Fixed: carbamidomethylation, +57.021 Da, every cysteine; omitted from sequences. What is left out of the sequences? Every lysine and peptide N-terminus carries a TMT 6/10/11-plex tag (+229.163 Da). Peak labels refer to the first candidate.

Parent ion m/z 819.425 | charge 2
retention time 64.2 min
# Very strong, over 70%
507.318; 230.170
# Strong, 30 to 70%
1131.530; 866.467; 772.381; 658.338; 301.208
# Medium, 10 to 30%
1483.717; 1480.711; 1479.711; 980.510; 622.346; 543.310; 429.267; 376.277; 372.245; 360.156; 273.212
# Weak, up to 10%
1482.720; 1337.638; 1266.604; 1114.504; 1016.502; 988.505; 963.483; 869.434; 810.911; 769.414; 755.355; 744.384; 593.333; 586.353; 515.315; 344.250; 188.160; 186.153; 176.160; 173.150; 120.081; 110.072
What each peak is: 376.277 = y(1), 507.318 = y(2), 622.346 = y(3), 769.414 = y(4), 866.467 = y(5), 980.510 = y(6), 1266.604 = y(9), 1337.638 = y(10), 301.208 = b(1), 372.245 = b(2), 429.267 = b(3), 543.310 = b(4), 658.338 = b(5), 772.381 = b(6), 869.434 = b(7), 1016.502 = b(8), 1131.530 = b(9), 963.483 = y(6)-17, 755.355 = b(6)-17, 1114.504 = b(9)-17, 273.212 = a(1), 344.250 = a(2), 515.315 = a(4), 744.384 = a(6), 988.505 = a(8), 810.911 = parent-17^2, 360.156 = internal PFD, 120.081 = imm(F), 230.170 = intact tag
Plausible peptides:
  AAGNDNPFDMK | 99%
Elemental formula: C65[13C]8H114N16[15N]2O22S; Monoisotopic mass: 1636.8285 Da; Share of listed intensity explained: 86%; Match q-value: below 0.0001; Measured neutral mass: 1636.835 Da

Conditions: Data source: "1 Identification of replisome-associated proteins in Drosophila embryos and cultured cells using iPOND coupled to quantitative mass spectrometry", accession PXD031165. Sample origin: Drosophila melanogaster. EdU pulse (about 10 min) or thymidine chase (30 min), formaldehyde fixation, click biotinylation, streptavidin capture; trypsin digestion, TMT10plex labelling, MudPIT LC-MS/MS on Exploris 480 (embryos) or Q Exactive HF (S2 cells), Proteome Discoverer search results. The digesting enzyme was trypsin. These are HCD spectra.